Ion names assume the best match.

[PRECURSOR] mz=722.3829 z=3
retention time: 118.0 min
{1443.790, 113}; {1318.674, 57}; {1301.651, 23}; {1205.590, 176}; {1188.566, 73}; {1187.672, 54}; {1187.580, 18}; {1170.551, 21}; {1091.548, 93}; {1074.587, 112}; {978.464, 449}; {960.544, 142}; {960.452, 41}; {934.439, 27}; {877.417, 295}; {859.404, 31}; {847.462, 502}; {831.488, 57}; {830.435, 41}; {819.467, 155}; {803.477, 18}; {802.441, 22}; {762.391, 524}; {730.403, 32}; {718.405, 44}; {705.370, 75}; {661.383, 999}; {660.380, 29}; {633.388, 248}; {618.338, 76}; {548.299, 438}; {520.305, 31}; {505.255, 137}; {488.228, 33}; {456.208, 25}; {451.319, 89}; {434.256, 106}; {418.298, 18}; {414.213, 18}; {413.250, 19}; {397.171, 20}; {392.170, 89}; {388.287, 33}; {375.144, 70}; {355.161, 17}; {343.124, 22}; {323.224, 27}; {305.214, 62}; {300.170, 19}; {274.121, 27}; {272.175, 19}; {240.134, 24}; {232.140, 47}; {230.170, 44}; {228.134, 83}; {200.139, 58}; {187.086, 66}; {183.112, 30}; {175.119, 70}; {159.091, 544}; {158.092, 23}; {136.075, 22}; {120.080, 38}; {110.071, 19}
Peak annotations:
  158.092 y1-17
  159.091 immonium W
  175.119 y1
  200.139 int NL-28
  228.134 int NL
  232.140 y2
  272.175 int LW-28
  274.121 int LC(+57.02)
  300.170 int LW
  305.214 whole tag
  375.144 y3-17
  392.170 y3
  414.213 int NLW
  434.256 b1
  488.228 y4-17
  505.255 y4
  520.305 a2
  548.299 b2
  618.338 y5
  633.388 a3
  661.383 b3
  705.370 y6
  762.391 y7
  819.467 a4
  830.435 b4-17
  847.462 b4
  859.404 y8-18
  877.417 y8
  960.452 y9-18
  960.544 b5
  978.464 y9
  1074.587 b6
  1091.548 y10
  1187.580 y11-18
  1187.672 b7
  1188.566 y11-17
  1205.590 y11
  1301.651 y12-17
  1318.674 y12
Candidate peptides:
#1 (+304.21)-ENLWLNLTDGSILC(+57.02)GR: 99%
Theoretical neutral mass: 2164.1271 Da | Matched intensity: 87% | Bond coverage: 15 of 15 | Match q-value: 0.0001 | From protein: Ubiquitin carboxyl-terminal hydrolase 5 (Usp5, P56399) | Location: 206-221 | Observed mass: 2164.127 Da

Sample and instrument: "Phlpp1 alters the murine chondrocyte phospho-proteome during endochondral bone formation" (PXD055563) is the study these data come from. The sample material stems from Mus musculus. Recorded for this sample: material: chondrocytes; extract: total protein (unenriched); fraction: 12. Cleavage enzyme: trypsin. Instrument of acquisition: Orbitrap Fusion Lumos.